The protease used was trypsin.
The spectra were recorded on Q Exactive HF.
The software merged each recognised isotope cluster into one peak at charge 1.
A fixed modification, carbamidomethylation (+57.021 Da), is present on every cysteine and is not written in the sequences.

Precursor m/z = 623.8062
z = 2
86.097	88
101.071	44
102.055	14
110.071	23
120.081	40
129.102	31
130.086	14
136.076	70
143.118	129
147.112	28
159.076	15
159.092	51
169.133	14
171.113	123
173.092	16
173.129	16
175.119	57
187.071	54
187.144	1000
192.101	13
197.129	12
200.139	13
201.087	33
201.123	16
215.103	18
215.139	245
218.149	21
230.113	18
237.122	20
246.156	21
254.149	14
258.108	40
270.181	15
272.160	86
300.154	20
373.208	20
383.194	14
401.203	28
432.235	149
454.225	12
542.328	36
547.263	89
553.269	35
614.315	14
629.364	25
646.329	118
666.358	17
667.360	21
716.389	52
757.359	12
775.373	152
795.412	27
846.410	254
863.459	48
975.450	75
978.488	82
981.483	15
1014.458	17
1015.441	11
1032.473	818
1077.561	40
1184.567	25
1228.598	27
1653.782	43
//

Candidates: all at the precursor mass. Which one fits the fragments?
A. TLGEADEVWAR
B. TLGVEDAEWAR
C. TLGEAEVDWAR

Candidate C: TLGEAEVDWAR.

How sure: confident, 99%
Annotated peaks: 86.097: L/I immonium | 102.055: E immonium | 143.118: int LG-CO | 159.076: int GE-CO | 159.092: W immonium | 171.113: int LG | 173.092: int EA-CO | 175.119: y1 | 187.071: int GE | 187.144: a2 | 197.129: b2-H2O | 201.087: int EA | 215.103: int VD | 215.139: b2 | 246.156: y2 | 254.149: b3-H2O | 258.108: int GEA | 272.160: b3 | 300.154: int LGE | 373.208: a4 | 383.194: b4-H2O | 401.203: b4 | 432.235: y3 | 454.225: b5-H2O | 547.263: y4 | 646.329: y5 | 757.359: y6-H2O | 775.373: y6 | 846.410: y7 | 975.450: y8 | 1014.458: y9-H2O | 1015.441: y9-NH3 | 1032.473: y9